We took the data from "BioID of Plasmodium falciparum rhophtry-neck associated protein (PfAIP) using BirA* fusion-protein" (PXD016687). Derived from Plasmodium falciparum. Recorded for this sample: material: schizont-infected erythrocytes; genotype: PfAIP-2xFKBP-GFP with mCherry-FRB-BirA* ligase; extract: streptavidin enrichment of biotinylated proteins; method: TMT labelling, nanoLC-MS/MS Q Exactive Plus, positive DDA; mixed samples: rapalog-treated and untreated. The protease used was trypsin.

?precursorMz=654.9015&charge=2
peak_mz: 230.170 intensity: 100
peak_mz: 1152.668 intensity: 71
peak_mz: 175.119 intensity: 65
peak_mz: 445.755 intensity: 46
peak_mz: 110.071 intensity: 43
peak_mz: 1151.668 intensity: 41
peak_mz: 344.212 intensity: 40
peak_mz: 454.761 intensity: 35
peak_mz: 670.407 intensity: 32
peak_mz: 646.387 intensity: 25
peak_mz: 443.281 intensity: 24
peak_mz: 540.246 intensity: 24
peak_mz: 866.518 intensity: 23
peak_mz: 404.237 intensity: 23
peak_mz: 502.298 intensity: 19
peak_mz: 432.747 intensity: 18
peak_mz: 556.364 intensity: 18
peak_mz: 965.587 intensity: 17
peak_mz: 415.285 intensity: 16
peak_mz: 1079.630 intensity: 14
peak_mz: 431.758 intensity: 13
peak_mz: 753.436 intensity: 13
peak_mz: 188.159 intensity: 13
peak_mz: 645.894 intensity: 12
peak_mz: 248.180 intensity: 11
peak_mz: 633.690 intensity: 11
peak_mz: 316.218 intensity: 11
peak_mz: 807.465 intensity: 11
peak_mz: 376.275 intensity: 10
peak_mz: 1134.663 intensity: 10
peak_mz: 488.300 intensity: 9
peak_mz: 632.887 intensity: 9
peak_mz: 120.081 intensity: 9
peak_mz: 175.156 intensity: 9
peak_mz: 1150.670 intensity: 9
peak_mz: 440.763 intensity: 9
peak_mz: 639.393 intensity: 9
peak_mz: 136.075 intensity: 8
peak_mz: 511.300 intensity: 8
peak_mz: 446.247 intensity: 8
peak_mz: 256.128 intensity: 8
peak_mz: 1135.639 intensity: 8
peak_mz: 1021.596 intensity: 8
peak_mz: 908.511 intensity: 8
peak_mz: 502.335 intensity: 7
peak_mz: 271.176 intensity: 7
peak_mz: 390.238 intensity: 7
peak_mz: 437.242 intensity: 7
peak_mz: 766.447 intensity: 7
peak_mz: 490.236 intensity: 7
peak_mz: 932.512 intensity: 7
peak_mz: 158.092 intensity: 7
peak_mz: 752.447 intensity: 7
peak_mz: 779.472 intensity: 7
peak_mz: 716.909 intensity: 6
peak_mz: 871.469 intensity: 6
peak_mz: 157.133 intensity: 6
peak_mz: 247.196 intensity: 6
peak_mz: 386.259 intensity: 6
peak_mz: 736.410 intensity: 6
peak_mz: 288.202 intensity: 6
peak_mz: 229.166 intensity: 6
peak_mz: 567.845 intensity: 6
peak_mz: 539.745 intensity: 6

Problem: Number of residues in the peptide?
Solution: It contains 9 residues.

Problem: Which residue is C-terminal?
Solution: Arginine, R.

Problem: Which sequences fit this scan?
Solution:
  (+229.16)-NVINHTLLR (99%)

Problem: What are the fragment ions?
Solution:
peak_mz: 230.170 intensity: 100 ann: tag ion
peak_mz: 1152.668 intensity: 71 ann: unassigned
peak_mz: 175.119 intensity: 65 ann: y1
peak_mz: 445.755 intensity: 46 ann: b6-H2O²⁺
peak_mz: 110.071 intensity: 43 ann: imm H
peak_mz: 1151.668 intensity: 41 ann: unassigned
peak_mz: 344.212 intensity: 40 ann: b1
peak_mz: 454.761 intensity: 35 ann: b6²⁺
peak_mz: 670.407 intensity: 32 ann: b4
peak_mz: 646.387 intensity: 25 ann: p-NH3²⁺
peak_mz: 443.281 intensity: 24 ann: b2
peak_mz: 540.246 intensity: 24 ann: unassigned
peak_mz: 866.518 intensity: 23 ann: y7
peak_mz: 404.237 intensity: 23 ann: b5²⁺
peak_mz: 502.298 intensity: 19 ann: b7-H2O²⁺
peak_mz: 432.747 intensity: 18 ann: unassigned
peak_mz: 556.364 intensity: 18 ann: b3
peak_mz: 965.587 intensity: 17 ann: y8
peak_mz: 415.285 intensity: 16 ann: a2
peak_mz: 1079.630 intensity: 14 ann: unassigned
peak_mz: 431.758 intensity: 13 ann: unassigned
peak_mz: 753.436 intensity: 13 ann: y6
peak_mz: 188.159 intensity: 13 ann: unassigned
peak_mz: 645.894 intensity: 12 ann: p-H2O²⁺
peak_mz: 248.180 intensity: 11 ann: unassigned
peak_mz: 633.690 intensity: 11 ann: unassigned
peak_mz: 316.218 intensity: 11 ann: a1
peak_mz: 807.465 intensity: 11 ann: b5
peak_mz: 376.275 intensity: 10 ann: unassigned
peak_mz: 1134.663 intensity: 10 ann: unassigned
peak_mz: 488.300 intensity: 9 ann: unassigned
peak_mz: 632.887 intensity: 9 ann: unassigned
peak_mz: 120.081 intensity: 9 ann: unassigned
peak_mz: 175.156 intensity: 9 ann: unassigned
peak_mz: 1150.670 intensity: 9 ann: unassigned
peak_mz: 440.763 intensity: 9 ann: unassigned
peak_mz: 639.393 intensity: 9 ann: y5
peak_mz: 136.075 intensity: 8 ann: unassigned
peak_mz: 511.300 intensity: 8 ann: b7²⁺
peak_mz: 446.247 intensity: 8 ann: b6-NH3²⁺
peak_mz: 256.128 intensity: 8 ann: unassigned
peak_mz: 1135.639 intensity: 8 ann: unassigned
peak_mz: 1021.596 intensity: 8 ann: b7
peak_mz: 908.511 intensity: 8 ann: b6
peak_mz: 502.335 intensity: 7 ann: y4
peak_mz: 271.176 intensity: 7 ann: y2-NH3
peak_mz: 390.238 intensity: 7 ann: unassigned
peak_mz: 437.242 intensity: 7 ann: unassigned
peak_mz: 766.447 intensity: 7 ann: unassigned
peak_mz: 490.236 intensity: 7 ann: unassigned
peak_mz: 932.512 intensity: 7 ann: unassigned
peak_mz: 158.092 intensity: 7 ann: y1-NH3
peak_mz: 752.447 intensity: 7 ann: unassigned
peak_mz: 779.472 intensity: 7 ann: a5
peak_mz: 716.909 intensity: 6 ann: unassigned
peak_mz: 871.469 intensity: 6 ann: unassigned
peak_mz: 157.133 intensity: 6 ann: unassigned
peak_mz: 247.196 intensity: 6 ann: unassigned
peak_mz: 386.259 intensity: 6 ann: unassigned
peak_mz: 736.410 intensity: 6 ann: y6-NH3
peak_mz: 288.202 intensity: 6 ann: y2
peak_mz: 229.166 intensity: 6 ann: unassigned
peak_mz: 567.845 intensity: 6 ann: b8²⁺
peak_mz: 539.745 intensity: 6 ann: unassigned

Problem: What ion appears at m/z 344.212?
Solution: The peak at m/z 344.212 is assigned to b1, which represents the first residue (N), charge 1+.

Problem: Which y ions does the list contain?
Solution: y1, y2, y4, y5, y6, y7 and y8.